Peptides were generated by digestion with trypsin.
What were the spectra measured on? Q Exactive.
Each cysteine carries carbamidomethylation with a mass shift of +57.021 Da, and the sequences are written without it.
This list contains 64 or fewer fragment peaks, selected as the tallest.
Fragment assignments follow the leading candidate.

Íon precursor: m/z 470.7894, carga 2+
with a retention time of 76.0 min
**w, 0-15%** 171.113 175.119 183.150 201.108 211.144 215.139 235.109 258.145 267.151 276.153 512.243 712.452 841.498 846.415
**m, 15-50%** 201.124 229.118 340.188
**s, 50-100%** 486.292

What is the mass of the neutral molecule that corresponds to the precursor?
939.564 Da, found by subtracting 1.00728 from the m/z and multiplying the difference by 2.

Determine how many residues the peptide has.
Length: 8 residues.

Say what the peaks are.
- 276.15: y2
- 486.29: y4
- 712.45: y6
- 841.50: y7
- 229.12: b2
- 258.15: y2-H2O
- 201.12: a2
- 211.14: int IP

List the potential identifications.
VELIPLEK (near certain)

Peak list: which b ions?
b2.

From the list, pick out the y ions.
y2, y4, y6 and y7.

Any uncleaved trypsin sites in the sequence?
No missed cleavages.